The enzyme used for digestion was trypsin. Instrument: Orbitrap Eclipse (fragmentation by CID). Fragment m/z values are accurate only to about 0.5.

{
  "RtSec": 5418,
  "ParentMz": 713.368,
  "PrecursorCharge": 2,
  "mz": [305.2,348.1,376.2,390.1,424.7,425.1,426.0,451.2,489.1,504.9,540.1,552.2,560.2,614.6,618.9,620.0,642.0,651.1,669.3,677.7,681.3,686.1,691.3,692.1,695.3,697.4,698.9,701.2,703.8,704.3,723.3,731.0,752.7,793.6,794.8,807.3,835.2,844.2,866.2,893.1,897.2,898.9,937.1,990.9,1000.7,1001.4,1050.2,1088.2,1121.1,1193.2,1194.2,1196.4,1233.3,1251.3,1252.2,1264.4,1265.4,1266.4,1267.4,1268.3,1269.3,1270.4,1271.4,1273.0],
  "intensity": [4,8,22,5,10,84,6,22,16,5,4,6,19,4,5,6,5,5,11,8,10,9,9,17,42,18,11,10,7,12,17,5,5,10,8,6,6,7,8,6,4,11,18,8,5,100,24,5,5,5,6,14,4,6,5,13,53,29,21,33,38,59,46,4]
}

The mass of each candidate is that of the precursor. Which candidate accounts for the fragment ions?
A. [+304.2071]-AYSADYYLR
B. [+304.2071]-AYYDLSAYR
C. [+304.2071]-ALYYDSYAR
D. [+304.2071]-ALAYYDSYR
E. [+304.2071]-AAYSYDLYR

D - [+304.2071]-ALAYYDSYR. How many b and y ions does each candidate match? 6 for A, 5 for B, 5 for C, 13 for D and 6 for E.

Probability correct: 99%
Ion assignments: a1 348.1, b1 376.2, y3 425.1, y3 M+1 426.0, b2 489.1, y4 540.1, b3 560.2, y5-NH3 686.1, precursor-H2O++ 704.3, b4 723.3, y6 866.2, y7 937.1, b6 1001.4, y8 1050.2, b7 1088.2, b8-H2O 1233.3, b8 1251.3, b8 M+1 1252.2